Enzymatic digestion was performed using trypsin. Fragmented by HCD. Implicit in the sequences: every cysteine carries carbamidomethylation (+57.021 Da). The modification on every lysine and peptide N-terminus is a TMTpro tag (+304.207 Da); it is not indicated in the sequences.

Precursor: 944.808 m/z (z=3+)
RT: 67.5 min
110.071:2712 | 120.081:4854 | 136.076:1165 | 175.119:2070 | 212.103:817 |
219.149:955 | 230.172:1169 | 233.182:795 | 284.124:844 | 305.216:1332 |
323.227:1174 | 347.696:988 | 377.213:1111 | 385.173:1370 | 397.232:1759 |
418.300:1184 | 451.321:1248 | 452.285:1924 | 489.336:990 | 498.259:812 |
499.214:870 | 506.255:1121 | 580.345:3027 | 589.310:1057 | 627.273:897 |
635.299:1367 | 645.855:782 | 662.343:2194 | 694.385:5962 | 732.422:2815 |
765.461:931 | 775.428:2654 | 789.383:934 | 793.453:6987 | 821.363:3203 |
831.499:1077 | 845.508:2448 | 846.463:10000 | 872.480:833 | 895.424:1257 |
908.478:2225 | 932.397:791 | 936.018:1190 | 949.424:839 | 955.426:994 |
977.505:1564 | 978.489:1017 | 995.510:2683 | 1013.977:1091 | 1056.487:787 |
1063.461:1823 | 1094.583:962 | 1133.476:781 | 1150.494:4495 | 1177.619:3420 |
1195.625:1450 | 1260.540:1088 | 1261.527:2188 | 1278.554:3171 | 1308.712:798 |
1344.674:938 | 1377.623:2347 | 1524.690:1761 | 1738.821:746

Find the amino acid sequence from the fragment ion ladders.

The precursor has m/z 944.808 and charge 3+, which gives a neutral mass of 2831.402 Da.

y series (read from the C-terminus; start 19.018, water plus a proton):
y1 175.119: +156.101 = R
y3 377.213: +202.094 = possibly A + M, or T + T (order not shown)
y4 506.255: +129.042 = E
y5 635.299: +129.044 = E
y 821.363: +186.064 = possibly W, or A + D, or E + G (order not shown)
y 949.424: +128.061 = Q
y 1063.461: +114.037 = N
y 1150.494: +87.033 = S
y 1278.554: +128.060 = Q
y 1377.623: +99.069 = V
y 1524.690: +147.067 = F
y 1738.821: +214.131 = possibly L/I + T (order not shown)
Last y -> MH+ (whole peptide): 1093.59 = unidentified residues

b ladder from the N-terminus, baseline proton = 1.007:
b1 452.285: +451.278 = F with the terminal +304.21
b2 580.345: +128.060 = Q
b3 694.385: +114.040 = N
b4 793.453: +99.068 = V
b5 908.478: +115.025 = perhaps D
b6 995.510: +87.032 = S
b7 1094.583: +99.073 = V
b8 1195.625: +101.042 = T
b9 1308.712: +113.087 = L/I

Sequence with mass gaps: FQNV[115.025 Da]SVTLFVQSNQ[186.064 Da]EE[202.094 Da]R. L is written for L/I.

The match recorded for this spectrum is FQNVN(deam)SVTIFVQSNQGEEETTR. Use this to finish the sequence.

The gap of 115.025 is N(deam), calculated 115.027.
The gap of 186.064 is GE, calculated 186.064.
The gap of 202.094 is TT, calculated 202.095.
The peptide's calculated mass is 2831.390 Da.

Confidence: 0.99
Interpreted peaks: 793.453: b4, 694.385: b3, 120.081: F immonium, 1150.494: y10, 1177.619: b8-H2O, 821.363: y7, 1278.554: y11, 580.345: b2, 995.510: b6, 1377.623: y12, 908.478: b5, 1261.527: y11-NH3, 175.119: y1, 452.285: b1, 1063.461: y9, 1524.690: y13, 977.505: b6-H2O, 1195.625: b8, 635.299: y5, 305.216: intact tag, 506.255: y4, 377.213: y3, 1260.540: y11-H2O, 978.489: b6-NH3, 1094.583: b7, 765.461: a4, 949.424: y8, 1308.712: b9, 932.397: y8-NH3, 1133.476: y10-NH3, 1738.821: y15